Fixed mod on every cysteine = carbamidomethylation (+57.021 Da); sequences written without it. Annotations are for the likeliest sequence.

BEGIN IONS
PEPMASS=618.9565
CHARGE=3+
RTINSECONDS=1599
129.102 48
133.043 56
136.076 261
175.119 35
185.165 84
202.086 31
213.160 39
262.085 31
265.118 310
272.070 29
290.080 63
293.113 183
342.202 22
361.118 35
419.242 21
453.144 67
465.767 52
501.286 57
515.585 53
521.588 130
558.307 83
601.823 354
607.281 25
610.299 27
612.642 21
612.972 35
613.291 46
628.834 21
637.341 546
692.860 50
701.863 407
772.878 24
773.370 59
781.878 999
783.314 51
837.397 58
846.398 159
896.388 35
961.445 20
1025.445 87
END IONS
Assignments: 133.043 -> C(cam) immonium, 136.076 -> Y immonium, 175.119 -> y1, 262.085 -> EC-CO internal, 265.118 -> a2, 272.070 -> EC-H2O internal, 290.080 -> EC internal, 293.113 -> b2, 361.118 -> CEA internal, 419.242 -> y3, 453.144 -> b3, 465.767 -> y9^2+, 501.286 -> y10^2+, 521.588 -> y15^3+, 558.307 -> y11^2+, 601.823 -> y12^2+, 628.834 -> y13-NH3^2+, 637.341 -> y13^2+, 692.860 -> y14-H2O^2+, 701.863 -> y14^2+, 772.878 -> y15-H2O^2+, 773.370 -> y15-NH3^2+, 781.878 -> y15^2+, 837.397 -> y16-H2O^2+, 846.398 -> y16^2+
Assignment: YECEASNAGGAARVPFR
Chance of being right: 0.99
Modified residues: only the fixed ones; Formula: C78H119N25O26S; Calculated monoisotopic mass: 1853.8479 Da; Precursor mass error: -0.1 ppm; Residues whose order the peaks leave open: G9-V14, P15-F16

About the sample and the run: Sample conditions: run type: standard. Ions fragmented via HCD. Origin: chemical peptide synthesis.